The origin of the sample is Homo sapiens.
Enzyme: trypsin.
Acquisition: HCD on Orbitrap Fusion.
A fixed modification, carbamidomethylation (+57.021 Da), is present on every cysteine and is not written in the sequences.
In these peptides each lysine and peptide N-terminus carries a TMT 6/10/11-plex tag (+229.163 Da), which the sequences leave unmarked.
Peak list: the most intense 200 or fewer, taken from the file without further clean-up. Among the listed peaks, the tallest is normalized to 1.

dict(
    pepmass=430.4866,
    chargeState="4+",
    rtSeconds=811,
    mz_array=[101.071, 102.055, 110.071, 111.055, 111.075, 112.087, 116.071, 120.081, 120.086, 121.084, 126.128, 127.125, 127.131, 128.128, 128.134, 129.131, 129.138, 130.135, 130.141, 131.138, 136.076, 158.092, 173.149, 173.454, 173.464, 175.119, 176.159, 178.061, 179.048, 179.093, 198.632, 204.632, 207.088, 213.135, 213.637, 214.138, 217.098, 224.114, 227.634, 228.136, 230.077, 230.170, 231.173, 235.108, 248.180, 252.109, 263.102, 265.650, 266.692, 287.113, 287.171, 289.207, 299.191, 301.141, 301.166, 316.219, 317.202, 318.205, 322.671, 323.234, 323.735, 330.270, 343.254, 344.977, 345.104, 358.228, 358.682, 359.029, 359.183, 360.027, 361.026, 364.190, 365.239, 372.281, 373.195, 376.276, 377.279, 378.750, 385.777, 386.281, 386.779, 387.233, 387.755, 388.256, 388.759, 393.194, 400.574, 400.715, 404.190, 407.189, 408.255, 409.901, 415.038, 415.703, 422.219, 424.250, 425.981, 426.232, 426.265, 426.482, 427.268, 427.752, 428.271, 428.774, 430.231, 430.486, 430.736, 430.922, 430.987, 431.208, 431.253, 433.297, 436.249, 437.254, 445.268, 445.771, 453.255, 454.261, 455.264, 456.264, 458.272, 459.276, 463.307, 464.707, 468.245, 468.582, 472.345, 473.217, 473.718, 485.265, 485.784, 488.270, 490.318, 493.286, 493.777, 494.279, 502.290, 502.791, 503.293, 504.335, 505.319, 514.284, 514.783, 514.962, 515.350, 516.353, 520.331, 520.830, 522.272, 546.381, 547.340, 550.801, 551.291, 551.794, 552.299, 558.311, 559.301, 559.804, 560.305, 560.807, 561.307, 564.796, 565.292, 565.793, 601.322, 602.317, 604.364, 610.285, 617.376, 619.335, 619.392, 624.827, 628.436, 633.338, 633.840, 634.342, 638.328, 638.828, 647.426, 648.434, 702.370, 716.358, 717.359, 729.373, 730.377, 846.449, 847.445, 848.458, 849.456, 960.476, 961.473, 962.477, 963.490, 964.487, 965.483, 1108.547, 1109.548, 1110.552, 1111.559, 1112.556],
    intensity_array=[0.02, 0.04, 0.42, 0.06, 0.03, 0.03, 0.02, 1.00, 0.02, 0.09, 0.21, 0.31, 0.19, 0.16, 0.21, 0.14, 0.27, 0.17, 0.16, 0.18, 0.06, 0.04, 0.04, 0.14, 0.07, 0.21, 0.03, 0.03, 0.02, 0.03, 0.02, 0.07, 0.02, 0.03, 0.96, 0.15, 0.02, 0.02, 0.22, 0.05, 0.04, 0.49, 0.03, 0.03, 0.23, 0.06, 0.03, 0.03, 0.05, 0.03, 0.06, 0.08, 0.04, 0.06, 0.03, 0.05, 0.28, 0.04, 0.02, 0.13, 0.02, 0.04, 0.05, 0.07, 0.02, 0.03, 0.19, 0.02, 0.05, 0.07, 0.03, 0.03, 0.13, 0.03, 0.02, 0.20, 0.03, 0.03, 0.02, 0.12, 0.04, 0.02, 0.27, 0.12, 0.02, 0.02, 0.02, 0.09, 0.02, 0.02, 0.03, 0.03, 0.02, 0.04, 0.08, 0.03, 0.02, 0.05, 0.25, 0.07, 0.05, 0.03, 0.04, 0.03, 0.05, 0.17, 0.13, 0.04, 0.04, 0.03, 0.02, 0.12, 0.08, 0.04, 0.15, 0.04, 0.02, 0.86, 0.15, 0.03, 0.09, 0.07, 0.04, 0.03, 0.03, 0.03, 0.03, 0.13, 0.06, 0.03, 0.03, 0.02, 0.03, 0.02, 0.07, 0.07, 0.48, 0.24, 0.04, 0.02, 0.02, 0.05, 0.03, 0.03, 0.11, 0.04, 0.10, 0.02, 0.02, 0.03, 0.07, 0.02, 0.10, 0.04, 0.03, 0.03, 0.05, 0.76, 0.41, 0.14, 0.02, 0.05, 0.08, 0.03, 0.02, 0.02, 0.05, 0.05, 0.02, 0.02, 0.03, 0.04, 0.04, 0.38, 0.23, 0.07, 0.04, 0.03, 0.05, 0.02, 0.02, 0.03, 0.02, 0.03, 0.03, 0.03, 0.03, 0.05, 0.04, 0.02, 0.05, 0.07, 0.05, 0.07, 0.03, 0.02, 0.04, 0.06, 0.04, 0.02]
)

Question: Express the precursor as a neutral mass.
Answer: Mass (neutral) 1717.917 Da, computed as (m/z − 1.00728) × 4.

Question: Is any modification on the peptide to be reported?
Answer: No.

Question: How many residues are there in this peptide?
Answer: 10 residues in total.

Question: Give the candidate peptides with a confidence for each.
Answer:
1) SHFDNDEIKR | 99%

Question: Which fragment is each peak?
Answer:
mz,ion
102.055,immonium E
110.071,immonium H
111.075,immonium H isotope
112.087,immonium R-NH3
120.081,immonium F
121.084,immonium F isotope
126.128,tag reporter
127.125,tag reporter
127.131,tag reporter
128.128,tag reporter
128.134,tag reporter
129.131,tag reporter
129.138,tag reporter
130.135,tag reporter
130.141,tag reporter
131.138,tag reporter
158.092,y1-NH3
175.119,y1
227.634,b2(2+)
228.136,b2(2+) isotope
230.077,DN internal
230.170,tag ion
231.173,tag ion isotope
235.108,FD-CO internal
263.102,FD internal
266.692,y2(2+)
289.207,a1
301.166,b3(2+)
317.202,b1
318.205,b1 isotope
323.234,y3(2+)
323.735,y3(2+) isotope
345.104,DND internal
358.682,b4(2+)
359.183,b4(2+) isotope
378.750,y4-H2O(2+)
387.755,y4(2+)
388.256,y4(2+) isotope
388.759,y4(2+) 2nd isotope
407.189,b5-NH3(2+)
415.703,b5(2+)
425.981,p-H2O(4+)
426.232,p-NH3(4+)
426.265,a2
426.482,p-NH3(4+) isotope
427.268,a2 isotope
430.486,p(4+)
430.736,p(4+) isotope
430.987,p(4+) 2nd isotope
436.249,b2-H2O
437.254,b2-H2O isotope
445.268,y5(2+)
445.771,y5(2+) isotope
454.261,b2
455.264,b2 isotope
456.264,b2 2nd isotope
464.707,b6-NH3(2+)
468.245,y9(3+)
468.582,y9(3+) isotope
473.217,b6(2+)
473.718,b6(2+) isotope
493.286,y6-H2O(2+)
493.777,y6-NH3(2+)
494.279,y6-NH3(2+) isotope
502.290,y6(2+)
502.791,y6(2+) isotope
503.293,y6(2+) 2nd isotope
515.350,y2-NH3
516.353,y2-NH3 isotope
550.801,y7-H2O(2+)
551.291,y7-NH3(2+)
551.794,y7-NH3(2+) isotope
552.299,y7-NH3(2+) 2nd isotope
559.804,y7(2+)
560.305,y7(2+) isotope
560.807,y7(2+) 2nd isotope
561.307,y7(2+) 3rd isotope
624.827,y8-NH3(2+)
628.436,y3-NH3
633.338,y8(2+)
633.840,y8(2+) isotope
634.342,y8(2+) 2nd isotope
716.358,b4
717.359,b4 isotope

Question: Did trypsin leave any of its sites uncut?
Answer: Number missed: 1, directly after K9.

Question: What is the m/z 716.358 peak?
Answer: m/z 716.358 is b4: the first 4 residues (SHFD), charge 1+.

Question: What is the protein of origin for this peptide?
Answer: Calcineurin subunit B type 2 (PPP3R2, Q96LZ3), residues 13 to 22.

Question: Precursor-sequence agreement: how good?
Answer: The deviation from the calculated m/z of 430.4861 is +1.1 ppm.